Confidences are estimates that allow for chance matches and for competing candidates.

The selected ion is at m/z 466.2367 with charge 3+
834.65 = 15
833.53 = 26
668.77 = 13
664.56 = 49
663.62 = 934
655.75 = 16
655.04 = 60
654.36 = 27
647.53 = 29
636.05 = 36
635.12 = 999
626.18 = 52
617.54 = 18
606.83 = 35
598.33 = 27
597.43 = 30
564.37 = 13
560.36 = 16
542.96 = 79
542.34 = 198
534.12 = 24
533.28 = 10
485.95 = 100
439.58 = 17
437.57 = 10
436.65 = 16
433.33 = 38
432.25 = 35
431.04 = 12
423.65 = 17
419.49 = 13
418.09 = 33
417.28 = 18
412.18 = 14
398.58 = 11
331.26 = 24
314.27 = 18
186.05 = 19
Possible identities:
* AGGQIHWSQTPSK: 0.99
Modified residues: none; Formula: C61H93N19O19; Calculated monoisotopic mass: 1395.6895 Da; Source protein: Alpha-2-macroglobulin like 1 (A2ML1, A0A8V0ZQ48); Position in protein: 742-754; Taxon: Gallus gallus; Residues whose order the peaks leave open: G3-I5, S8-Q9, P11-K13
Annotated peaks: 635.12 (y11(2+)); 663.62 (y12(2+)); 542.34 (y9(2+) or y5-H2O); 485.95 (y8(2+)); 432.25 (y4); 597.43 (y10-H2O(2+)); 647.53 (y6); 654.36 (y12-H2O(2+)); 833.53 (y7); 331.26 (y3); 834.65 (y7 13C)

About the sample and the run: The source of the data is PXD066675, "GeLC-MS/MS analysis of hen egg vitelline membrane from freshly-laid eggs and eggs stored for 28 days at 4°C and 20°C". Sampled organism(s): Gallus gallus. Peptides were generated by digestion with trypsin. Instrument: LTQ Orbitrap Velos. Fragment m/z values are accurate only to about 0.5.